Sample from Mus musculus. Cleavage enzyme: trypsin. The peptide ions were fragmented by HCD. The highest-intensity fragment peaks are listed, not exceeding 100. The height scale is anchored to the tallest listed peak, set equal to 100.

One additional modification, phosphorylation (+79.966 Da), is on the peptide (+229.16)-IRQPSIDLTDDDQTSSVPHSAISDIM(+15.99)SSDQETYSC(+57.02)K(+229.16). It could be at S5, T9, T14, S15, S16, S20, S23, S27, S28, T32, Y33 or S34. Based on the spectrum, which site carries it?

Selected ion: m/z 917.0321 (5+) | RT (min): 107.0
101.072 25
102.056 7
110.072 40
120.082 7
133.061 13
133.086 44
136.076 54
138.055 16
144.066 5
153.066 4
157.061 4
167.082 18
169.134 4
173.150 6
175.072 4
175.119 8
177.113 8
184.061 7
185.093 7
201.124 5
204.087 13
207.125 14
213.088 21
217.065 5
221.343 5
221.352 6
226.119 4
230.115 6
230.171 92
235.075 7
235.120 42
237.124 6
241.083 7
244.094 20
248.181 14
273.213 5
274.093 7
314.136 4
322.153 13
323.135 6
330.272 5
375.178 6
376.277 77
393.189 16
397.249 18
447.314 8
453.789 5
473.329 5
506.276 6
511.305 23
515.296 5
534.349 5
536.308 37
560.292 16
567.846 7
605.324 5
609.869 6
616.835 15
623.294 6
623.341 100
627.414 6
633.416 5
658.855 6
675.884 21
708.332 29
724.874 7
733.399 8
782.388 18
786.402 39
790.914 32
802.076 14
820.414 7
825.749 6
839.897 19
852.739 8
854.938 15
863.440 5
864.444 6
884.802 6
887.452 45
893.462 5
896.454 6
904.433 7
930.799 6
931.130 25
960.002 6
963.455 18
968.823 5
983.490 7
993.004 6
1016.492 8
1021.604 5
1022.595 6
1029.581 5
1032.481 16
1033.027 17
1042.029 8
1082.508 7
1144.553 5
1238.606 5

The ions b7++ at 560.292 and b8++ at 616.835 fit S5 and not T9. The observation of b7++ at 560.292, b11++ at 782.388 and b12++ at 839.897 is consistent with S5 and inconsistent with T14. The evidence from b7++ at 560.292, b11++ at 782.388 and b12++ at 839.897 fits S5 and not S15. The modified residue is S5: (+229.16)-IRQPS(+79.97)IDLTDDDQTSSVPHSAISDIM(+15.99)SSDQETYSC(+57.02)K(+229.16).

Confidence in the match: firm, 99%
Annotation: {"y3": 623.34, "cleaved tag": 230.17, "y1": 376.28, "immonium Y": 136.08, "y5": 887.45, "internal PH": 235.12, "immonium H": 110.07, "y4": 786.40, "y2": 536.31, "b12-H3PO4++": 790.91, "immonium Q": 101.07, "b7-H3PO4++": 511.31, "b10-H3PO4++": 675.88, "internal DQ": 244.09, "b12++": 839.90, "b24+++": 963.46, "b5-H3PO4++": 397.25, "b11++": 782.39, "b16-H2O++": 1032.48, "internal PHSA": 393.19, "b7++": 560.29, "b13-H3PO4++": 854.94, "b8++": 616.84, "internal PH-CO": 207.13, "internal PHS": 322.15, "b11-H3PO4++": 733.40, "y6": 1016.49, "b17-H3PO4++": 1042.03, "immonium E": 102.06, "b17-NH3++": 1082.51, "internal M(+15.99)S": 235.08, "b10++": 724.87, "b8-H3PO4++": 567.85, "internal PHSAI": 506.28, "b9-NH3++": 658.86, "internal QT": 230.12, "b3": 627.41, "b7-H3PO4": 1021.60, "y7": 1144.55, "b6-H3PO4++": 453.79, "internal IS": 201.12, "y3-H2O": 605.32, "internal M(+15.99)S-H2O": 217.07, "internal SS-H2O": 157.06, "internal QP": 226.12, "internal SS": 175.07}